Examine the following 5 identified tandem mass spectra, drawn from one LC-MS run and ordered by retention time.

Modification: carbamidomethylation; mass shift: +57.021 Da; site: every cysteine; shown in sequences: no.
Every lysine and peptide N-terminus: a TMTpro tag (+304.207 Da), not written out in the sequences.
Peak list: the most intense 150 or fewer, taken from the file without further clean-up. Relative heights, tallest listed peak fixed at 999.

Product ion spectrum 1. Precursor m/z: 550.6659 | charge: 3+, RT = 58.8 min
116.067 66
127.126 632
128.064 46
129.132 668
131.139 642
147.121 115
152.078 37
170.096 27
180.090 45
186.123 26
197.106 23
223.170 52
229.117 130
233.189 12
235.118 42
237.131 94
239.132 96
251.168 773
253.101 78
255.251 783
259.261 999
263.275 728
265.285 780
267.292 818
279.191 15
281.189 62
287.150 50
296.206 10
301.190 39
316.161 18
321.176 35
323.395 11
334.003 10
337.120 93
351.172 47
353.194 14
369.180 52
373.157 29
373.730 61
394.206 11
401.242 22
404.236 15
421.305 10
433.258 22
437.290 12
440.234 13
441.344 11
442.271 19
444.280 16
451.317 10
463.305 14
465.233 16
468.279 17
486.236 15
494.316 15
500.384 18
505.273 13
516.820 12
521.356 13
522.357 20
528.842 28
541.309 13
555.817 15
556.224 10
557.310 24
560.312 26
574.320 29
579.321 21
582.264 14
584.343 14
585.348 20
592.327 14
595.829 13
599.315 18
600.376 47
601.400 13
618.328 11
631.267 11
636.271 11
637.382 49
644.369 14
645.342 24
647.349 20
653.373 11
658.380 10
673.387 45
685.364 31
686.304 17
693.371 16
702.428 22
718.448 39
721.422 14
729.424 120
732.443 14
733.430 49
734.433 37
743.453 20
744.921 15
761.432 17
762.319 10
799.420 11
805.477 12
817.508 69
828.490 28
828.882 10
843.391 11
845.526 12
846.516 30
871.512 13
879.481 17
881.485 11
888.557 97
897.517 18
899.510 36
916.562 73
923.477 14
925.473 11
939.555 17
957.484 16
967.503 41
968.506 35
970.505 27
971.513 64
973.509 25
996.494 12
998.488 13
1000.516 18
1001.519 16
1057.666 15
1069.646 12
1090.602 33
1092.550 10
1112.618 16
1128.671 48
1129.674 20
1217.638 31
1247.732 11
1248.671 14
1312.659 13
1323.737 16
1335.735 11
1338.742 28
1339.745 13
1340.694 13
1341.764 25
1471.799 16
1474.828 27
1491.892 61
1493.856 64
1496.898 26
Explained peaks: y1 +K 451.32; y2 +A 522.36; y3 +D 637.38; y5 +AP 805.48; y8 +GEV 1090.60; b4++ 373.73; b5 +V 845.53; b6 +A 916.56; b3-NH3 600.38; b4-NH3 729.42; b5-NH3 828.49; b6-NH3 899.51; b8-H2O++ 555.82; a6 888.56; tag reporter 127.13; tag reporter 129.13; tag reporter 131.14
Potential peptides:
1. VRGEVAPDAK (90%)
Matched intensity: 24%
Observed mass: 1648.976 Da

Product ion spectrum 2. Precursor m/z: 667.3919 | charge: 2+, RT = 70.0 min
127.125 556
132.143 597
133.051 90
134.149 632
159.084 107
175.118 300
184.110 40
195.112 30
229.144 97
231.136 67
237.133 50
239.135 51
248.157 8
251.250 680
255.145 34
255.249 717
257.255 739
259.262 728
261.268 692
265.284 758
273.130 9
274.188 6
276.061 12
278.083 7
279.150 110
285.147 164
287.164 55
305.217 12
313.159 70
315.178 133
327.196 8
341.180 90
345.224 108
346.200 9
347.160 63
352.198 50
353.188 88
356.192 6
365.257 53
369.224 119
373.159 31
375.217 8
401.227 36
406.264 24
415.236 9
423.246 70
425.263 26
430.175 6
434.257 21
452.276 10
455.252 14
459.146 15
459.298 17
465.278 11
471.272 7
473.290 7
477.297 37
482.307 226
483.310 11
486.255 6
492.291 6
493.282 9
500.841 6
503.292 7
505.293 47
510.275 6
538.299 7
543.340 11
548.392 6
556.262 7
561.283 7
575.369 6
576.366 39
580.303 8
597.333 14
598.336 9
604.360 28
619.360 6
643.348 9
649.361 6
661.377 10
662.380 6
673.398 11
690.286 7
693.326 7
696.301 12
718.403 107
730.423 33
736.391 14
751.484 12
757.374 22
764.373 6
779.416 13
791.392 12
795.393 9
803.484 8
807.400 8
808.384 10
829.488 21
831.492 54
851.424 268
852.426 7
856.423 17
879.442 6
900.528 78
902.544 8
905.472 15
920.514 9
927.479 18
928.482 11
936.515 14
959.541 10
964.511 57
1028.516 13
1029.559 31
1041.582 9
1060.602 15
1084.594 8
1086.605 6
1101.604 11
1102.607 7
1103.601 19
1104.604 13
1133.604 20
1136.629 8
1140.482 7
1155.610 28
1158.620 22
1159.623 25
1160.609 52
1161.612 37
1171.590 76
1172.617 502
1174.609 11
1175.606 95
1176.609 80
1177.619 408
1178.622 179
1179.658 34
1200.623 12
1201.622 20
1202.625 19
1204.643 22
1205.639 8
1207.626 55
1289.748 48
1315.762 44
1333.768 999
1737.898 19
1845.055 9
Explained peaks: y1 +R 175.12; y2 +V 274.19; y4 +QT 503.29; y6 +GL 673.40; y7 +G 730.42; y8 +V 829.49; y9 +A 900.53; b1 +E 434.26; b2 +A 505.29; b3 +V 604.36; b4 +G 661.38; b5 +G 718.40; b6 +L 831.49; b7 +Q 959.54; b8 +T 1060.60; a1 406.26; a2 477.30; a3 576.37; precursor 1333.77; tag reporter 127.13; tag reporter 132.14; tag reporter 134.15; b4 isotope 662.38
Potential peptides:
1. EAVGGLQTVR (90%)
Matched intensity: 28%
Observed mass: 1332.769 Da
Likely co-fragmented peptide: TAVCDIPPR/2 at m/z 666.86, with y3 369.22; y4 482.31; y5 597.33; b5 851.42; b6 964.51; b8 1158.62

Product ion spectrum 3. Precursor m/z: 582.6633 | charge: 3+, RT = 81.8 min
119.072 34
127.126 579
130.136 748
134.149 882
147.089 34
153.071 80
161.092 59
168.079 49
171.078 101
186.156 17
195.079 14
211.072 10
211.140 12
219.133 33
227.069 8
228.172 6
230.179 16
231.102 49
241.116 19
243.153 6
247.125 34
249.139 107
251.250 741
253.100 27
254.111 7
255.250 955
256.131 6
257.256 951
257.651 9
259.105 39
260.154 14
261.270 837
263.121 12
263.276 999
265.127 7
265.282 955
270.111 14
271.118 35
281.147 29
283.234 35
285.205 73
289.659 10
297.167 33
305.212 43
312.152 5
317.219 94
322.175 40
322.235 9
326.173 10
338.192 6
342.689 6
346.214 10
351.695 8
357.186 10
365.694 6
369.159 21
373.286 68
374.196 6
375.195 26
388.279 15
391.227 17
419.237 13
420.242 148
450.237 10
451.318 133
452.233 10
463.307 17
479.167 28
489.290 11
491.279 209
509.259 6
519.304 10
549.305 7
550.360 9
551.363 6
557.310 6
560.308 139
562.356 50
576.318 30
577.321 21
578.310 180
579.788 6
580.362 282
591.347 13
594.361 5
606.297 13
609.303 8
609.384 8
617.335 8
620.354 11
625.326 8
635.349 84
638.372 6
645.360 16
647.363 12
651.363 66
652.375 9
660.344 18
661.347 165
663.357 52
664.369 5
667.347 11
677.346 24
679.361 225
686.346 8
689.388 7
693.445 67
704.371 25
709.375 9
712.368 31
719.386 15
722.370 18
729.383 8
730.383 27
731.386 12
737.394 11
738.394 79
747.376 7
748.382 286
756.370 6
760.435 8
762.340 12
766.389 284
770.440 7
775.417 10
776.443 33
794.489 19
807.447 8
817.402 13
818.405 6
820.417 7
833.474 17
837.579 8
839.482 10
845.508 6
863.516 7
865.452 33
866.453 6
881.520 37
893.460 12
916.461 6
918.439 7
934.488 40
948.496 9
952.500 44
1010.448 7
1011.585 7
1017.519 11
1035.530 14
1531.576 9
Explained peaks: y1 +K 451.32; y2 +E 580.36; y3 +L 693.45; y4 +T 794.49; y5 +S 881.52; y9+++ 419.24; b1 +D 420.24; b2 +A 491.28; b3 +S 578.31; b4 +T 679.36; b5 +S 766.39; b6 +V 865.45; b7 +S 952.50; y2-H2O 562.36; y5-H2O 863.52; y8-NH3++ 576.32; b3-H2O 560.31; b4-H2O 661.35; b5-H2O 748.38; b7-H2O 934.49; b8-H2O 1035.53; a4 651.36; a5 738.39; tag ion 305.21; tag reporter 127.13; tag reporter 130.14; tag reporter 134.15; b6 isotope 866.45
Potential peptides:
1. DASTSVSTLEK (99%)
Matched intensity: 38%
Observed mass: 1744.968 Da

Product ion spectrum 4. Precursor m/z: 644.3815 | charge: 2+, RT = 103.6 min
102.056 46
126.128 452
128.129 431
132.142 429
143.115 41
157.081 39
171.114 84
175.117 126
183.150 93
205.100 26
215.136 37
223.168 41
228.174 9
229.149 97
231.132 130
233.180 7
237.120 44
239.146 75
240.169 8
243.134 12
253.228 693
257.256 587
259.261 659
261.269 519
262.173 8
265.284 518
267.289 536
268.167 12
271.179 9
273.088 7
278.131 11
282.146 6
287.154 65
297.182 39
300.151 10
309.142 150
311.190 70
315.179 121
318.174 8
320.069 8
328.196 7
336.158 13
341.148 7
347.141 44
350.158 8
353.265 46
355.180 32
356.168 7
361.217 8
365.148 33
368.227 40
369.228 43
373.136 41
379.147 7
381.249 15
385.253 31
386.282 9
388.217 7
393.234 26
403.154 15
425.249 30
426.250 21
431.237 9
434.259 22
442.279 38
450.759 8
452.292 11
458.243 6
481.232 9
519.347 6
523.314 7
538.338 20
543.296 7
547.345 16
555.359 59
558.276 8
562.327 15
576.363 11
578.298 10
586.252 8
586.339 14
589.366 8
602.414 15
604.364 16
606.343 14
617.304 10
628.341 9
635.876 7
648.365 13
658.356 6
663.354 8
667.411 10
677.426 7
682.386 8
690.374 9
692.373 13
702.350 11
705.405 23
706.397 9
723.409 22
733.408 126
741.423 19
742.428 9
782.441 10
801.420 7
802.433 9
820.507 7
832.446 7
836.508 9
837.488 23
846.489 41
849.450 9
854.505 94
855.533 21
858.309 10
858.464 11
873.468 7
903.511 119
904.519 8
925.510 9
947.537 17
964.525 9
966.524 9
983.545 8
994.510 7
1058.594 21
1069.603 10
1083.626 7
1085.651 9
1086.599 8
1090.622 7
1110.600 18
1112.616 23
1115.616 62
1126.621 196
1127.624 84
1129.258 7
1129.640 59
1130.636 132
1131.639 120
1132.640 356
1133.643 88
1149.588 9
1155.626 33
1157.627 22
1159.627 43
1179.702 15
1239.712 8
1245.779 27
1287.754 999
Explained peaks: y1 +R 175.12; y3 +PL 385.25; y4 +G 442.28; y5 +L 555.36; y7 +GE 741.42; y8 +L 854.51; b1 +E 434.26; b2 +L 547.35; b3 +G 604.36; b4 +E 733.41; b5 +L 846.49; b6 +G 903.51; y2-NH3 271.18; y3-NH3 368.23; y4-NH3 425.25; y5-NH3 538.34; y7-H2O 723.41; y8-H2O 836.51; y8-NH3 837.49; a2 519.35; a3 576.36; precursor-NH3++ 635.88; precursor 1287.75; E immonium 102.06; tag reporter 126.13; tag reporter 128.13; tag reporter 132.14; y7 isotope 742.43; b6 isotope 904.52
Potential peptides:
1. ELGELGPLR (90%)
Matched intensity: 32%
Observed mass: 1286.748 Da

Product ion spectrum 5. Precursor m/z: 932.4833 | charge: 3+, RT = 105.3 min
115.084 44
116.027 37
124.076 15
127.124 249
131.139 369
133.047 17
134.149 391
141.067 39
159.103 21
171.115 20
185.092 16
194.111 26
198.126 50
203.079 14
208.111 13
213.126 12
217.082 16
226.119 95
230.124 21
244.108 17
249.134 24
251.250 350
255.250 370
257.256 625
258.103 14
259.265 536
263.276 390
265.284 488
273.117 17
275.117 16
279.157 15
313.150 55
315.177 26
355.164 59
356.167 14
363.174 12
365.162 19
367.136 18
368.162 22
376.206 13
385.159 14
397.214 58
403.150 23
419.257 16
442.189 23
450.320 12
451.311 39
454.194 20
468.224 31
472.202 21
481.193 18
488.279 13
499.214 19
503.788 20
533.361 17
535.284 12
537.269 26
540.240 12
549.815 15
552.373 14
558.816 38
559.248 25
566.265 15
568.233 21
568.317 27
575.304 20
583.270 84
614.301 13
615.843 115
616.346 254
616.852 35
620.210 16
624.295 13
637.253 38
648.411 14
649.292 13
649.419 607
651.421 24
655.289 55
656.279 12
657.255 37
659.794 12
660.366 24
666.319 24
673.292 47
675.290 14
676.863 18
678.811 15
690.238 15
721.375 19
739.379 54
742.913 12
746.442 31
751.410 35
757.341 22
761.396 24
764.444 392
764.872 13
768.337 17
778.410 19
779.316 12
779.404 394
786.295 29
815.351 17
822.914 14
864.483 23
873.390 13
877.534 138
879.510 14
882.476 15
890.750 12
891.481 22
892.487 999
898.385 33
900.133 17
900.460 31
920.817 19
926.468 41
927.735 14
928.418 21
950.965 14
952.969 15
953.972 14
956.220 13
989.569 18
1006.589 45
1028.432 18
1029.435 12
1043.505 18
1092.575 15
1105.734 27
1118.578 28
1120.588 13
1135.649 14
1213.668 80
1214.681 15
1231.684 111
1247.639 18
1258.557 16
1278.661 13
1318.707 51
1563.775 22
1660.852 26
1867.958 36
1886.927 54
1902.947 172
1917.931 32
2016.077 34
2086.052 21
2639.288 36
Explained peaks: y2 +TK 552.37; y3 +P 649.42; y4 +D 764.44; y5 +I 877.53; y6++ +E 503.79; y8 +PQ 1231.68; y8++ 616.35; y9 +S 1318.71; b1 +N 419.26; b3 +SC 666.32; b4 +I 779.40; b5 +L 892.49; b7 +PE 1118.58; y4-H2O 746.44; y7-H2O++ 558.82; y8-H2O 1213.67; y13-NH3 1660.85; y15-NH3 1886.93; b2-H2O 488.28; b3-NH3 649.29; b4-H2O 761.40; a4 751.41; precursor-H2O+++ 926.47; int. SP 185.09; int. PQ 226.12; int. GTN 273.12; int. SPQ 313.15; int. SPQE 442.19; int. PEGTN 499.21; int. PQEID 583.27; tag reporter 127.12; tag reporter 131.14; tag reporter 134.15; y8++ isotope 616.85; y8-H2O isotope 1214.68
Potential peptides:
1. NSCILPEGTNSSPQEIDPTK (99%)
Matched intensity: 47%
Observed mass: 2794.428 Da

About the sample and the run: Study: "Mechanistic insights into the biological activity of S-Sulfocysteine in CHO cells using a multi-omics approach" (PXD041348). Organism: Cricetulus griseus. Sample conditions: run type: fraction series; strain: CHO-K1 GS; material: cells; extract: tryptic peptides, high pH reversed-phase fraction; fraction: fraction 2. Protein digestion was performed with trypsin. Instrument: timsTOF Pro.